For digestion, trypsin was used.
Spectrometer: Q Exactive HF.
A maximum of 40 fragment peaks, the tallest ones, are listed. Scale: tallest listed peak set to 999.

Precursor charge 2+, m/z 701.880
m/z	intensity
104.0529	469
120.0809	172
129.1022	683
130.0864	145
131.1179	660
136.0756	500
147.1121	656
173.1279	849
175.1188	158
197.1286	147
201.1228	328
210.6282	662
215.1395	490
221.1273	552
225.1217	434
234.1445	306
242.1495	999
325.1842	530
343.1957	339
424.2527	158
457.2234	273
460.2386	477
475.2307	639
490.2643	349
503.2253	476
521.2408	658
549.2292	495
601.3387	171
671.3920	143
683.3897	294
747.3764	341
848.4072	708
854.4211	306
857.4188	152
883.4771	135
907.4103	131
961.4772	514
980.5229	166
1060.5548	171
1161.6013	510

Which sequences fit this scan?
IQTVITEQANASK
Estimated probability: 99%

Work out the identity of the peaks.
129.1022 -> y1-H2O, 130.0864 -> y1-NH3, 147.1121 -> y1, 225.1217 -> b2-NH3, 234.1445 -> y2, 242.1495 -> b2, 325.1842 -> b3-H2O, 343.1957 -> b3, 424.2527 -> b4-H2O, 490.2643 -> y5, 848.4072 -> y8, 961.4772 -> y9, 1060.5548 -> y10, 1161.6013 -> y11